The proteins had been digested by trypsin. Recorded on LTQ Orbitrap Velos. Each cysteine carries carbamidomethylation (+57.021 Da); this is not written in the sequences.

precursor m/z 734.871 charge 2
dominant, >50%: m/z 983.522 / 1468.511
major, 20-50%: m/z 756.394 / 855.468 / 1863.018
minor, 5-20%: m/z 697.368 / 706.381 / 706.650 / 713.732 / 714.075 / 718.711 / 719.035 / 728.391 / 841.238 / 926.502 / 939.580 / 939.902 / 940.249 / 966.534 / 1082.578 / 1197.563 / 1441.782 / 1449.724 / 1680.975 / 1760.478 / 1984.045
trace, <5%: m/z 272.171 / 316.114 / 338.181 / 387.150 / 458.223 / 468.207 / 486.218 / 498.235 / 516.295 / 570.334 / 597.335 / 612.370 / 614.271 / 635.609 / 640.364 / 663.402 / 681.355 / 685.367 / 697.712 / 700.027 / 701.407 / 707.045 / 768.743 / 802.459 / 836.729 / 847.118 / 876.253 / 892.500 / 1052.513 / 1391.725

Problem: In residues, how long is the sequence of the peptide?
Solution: A total of 16 residues.

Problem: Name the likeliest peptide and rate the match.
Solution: ADEAVGAVADAAGVPR
Assignment confidence: 99%
Runners-up: n/a

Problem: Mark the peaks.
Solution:
y11 983.522
y8 756.394
y9 855.468
y12 1082.578
y10 926.502
b14 1197.563
y7 685.367
b4 387.150
b7 614.271
b5 486.218
y6 570.334
a5 458.223
b3 316.114
y2 272.171
b5-H2O 468.207

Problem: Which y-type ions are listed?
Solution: y2, y6, y7, y8, y9, y10, y11 and y12.